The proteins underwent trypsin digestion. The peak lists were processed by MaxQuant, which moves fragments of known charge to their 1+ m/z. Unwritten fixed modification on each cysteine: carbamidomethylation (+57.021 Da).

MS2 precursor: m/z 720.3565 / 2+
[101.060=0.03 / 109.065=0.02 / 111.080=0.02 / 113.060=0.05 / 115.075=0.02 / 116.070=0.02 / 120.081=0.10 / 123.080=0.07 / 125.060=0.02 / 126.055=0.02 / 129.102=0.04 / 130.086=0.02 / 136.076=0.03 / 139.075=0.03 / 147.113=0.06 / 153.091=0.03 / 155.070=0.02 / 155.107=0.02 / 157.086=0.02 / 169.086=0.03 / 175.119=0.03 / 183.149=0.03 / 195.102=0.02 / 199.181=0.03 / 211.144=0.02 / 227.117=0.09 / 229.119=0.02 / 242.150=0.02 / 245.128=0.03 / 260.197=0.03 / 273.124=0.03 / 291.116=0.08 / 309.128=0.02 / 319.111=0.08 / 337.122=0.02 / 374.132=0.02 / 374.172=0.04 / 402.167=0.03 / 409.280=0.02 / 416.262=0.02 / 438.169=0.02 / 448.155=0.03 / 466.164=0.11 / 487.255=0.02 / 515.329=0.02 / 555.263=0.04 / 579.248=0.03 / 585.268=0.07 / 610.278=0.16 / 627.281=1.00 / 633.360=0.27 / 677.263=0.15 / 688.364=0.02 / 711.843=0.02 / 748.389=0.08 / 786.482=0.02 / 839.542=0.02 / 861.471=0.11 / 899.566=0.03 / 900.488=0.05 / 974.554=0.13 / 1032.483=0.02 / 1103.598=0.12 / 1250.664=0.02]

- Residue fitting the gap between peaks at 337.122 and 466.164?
  With a residue mass of 129.043, glutamate (E) matches the gap of 129.042.

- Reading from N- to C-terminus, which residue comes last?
  K (lysine).

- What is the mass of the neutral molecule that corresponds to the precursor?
  Using (m/z − 1.00728) × 2, the mass is 1438.698 Da.

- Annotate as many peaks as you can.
  y1 147.113
y2 260.197
y5 633.360
y6 748.389
y7 861.471
y8 974.554
y9 1103.598
y10 1250.664
b2 337.122
b3 466.164
b4 579.248
y1-H2O 129.102
y1-NH3 130.086
b2-CH4SO 273.124
b2-H2O 319.111
b3-CH4SO 402.167
b3-H2O 448.155
a2 309.128
a3 438.169
p-CH4SO 2+ 688.364
p-NH3 2+ 711.843
int(PFE) 374.172
int(PFEL) 487.255
imm(F) 120.081

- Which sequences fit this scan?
  (ac)-M(ox)FELLDPFELK 90%